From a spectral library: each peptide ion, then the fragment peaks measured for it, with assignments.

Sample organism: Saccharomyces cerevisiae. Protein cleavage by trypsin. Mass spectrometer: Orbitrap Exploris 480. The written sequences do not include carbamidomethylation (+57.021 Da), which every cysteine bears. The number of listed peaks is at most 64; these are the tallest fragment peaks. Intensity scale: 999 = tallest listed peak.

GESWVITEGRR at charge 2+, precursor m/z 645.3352
112.087 | 115 <imm. R-NH3>,
158.093 | 39 <y1-NH3>,
159.076 | 124 <a2>,
159.092 | 589 <imm. W>,
175.119 | 562 <y1>,
187.071 | 205 <b2>,
228.113 | 66,
229.128 | 40,
246.124 | 146,
258.159 | 63 <int(WV-CO)>,
274.113 | 188,
286.153 | 51 <int(WV)>,
309.669 | 39 <y5^2>,
316.161 | 75,
366.211 | 98 <y6^2>,
371.217 | 76 <y3-NH3>,
373.188 | 103 <int(SWV)>,
388.241 | 191 <y3>,
414.176 | 105,
415.745 | 123 <y7^2>,
432.189 | 190 <a4>,
442.172 | 227 <b4-H2O>,
460.183 | 132 <b4>,
500.265 | 98,
508.786 | 262 <y8^2>,
517.283 | 95 <y4>,
531.256 | 132 <a5>,
541.237 | 91 <b5-H2O>,
543.296 | 46 <y9-H2O^2>,
552.301 | 999 <y9^2>,
557.300 | 89,
559.246 | 131 <b5>,
575.318 | 65,
576.308 | 37,
600.323 | 47 <y5-H2O>,
601.306 | 412 <y5-NH3>,
616.823 | 60 <y10^2>,
618.332 | 294 <y5>,
623.321 | 119,
627.336 | 88,
627.814 | 167,
630.330 | 44,
636.328 | 427 <p-H2O^2>,
656.372 | 74,
671.383 | 88,
672.344 | 42,
674.384 | 55,
689.397 | 79,
713.405 | 78 <y6-H2O>,
714.390 | 679 <y6-NH3>,
731.416 | 435 <y6>,
770.451 | 63,
788.458 | 69,
812.476 | 40 <y7-H2O>,
813.457 | 465 <y7-NH3>,
830.484 | 270 <y7>,
947.494 | 35,
999.533 | 85 <y8-NH3>,
1016.563 | 42 <y8>,
1086.569 | 128 <y9-NH3>,
1087.551 | 58 <a10>,
1103.602 | 44 <y9>,
1115.549 | 189 <b10>,
1133.558 | 294
P(correct): 0.99